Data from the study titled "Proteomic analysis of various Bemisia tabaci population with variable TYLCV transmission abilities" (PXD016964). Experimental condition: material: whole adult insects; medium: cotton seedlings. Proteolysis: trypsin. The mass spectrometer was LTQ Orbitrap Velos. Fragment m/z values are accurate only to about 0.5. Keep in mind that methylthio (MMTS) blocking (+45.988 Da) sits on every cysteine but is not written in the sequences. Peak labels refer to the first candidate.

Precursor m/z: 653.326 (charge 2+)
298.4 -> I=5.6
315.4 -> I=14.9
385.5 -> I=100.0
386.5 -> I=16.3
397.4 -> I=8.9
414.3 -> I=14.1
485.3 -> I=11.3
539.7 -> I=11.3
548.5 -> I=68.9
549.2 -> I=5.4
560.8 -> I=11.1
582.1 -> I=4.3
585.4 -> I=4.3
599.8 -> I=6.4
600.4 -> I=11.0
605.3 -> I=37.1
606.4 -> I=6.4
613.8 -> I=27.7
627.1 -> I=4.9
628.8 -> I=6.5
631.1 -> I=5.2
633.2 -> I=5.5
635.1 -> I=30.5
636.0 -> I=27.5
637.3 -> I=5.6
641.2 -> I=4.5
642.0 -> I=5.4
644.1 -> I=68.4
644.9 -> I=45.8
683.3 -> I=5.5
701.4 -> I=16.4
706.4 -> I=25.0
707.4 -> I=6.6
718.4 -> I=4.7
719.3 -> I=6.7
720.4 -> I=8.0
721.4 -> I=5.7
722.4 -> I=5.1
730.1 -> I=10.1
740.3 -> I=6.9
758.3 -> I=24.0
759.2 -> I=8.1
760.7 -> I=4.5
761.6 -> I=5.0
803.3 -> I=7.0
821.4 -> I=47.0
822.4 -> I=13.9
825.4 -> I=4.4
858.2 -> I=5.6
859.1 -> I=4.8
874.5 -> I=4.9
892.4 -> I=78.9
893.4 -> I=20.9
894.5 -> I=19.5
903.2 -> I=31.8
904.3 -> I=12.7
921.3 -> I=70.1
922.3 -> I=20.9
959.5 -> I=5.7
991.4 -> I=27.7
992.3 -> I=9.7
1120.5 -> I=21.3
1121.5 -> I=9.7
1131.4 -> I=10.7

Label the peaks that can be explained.
385.5 y3 +PIR; 548.5 y4 +Y; 605.3 y5 +G; 706.4 y6 +T; 821.4 y7 +D; 892.4 y8 +A; 991.4 y9 +V; 1120.5 y10 +E; 560.8 y10^2; 414.3 b4; 485.3 b5 +A; 600.4 b6 +D; 701.4 b7 +T; 758.3 b8 +G; 921.3 b9 +Y; 1131.4 b11 +PI; 803.3 y7-H2O; 874.5 y8-H2O; 683.3 b7-H2O; 740.3 b8-H2O; 644.1 precursor-H2O^2; 386.5 y3 iso1; 606.4 y5 iso1; 707.4 y6 iso1; 759.2 b8 iso1; 822.4 y7 iso1; 893.4 y8 iso1; 922.3 b9 iso1; 992.3 y9 iso1; 1121.5 y10 iso1

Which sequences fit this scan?
GQEVADTGYPIR
How sure: 0.99
Next best: none

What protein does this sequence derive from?
ATP synthase subunit beta (BEMITA_LOCUS2140, A0A9P0A2J4), residues 114 to 125.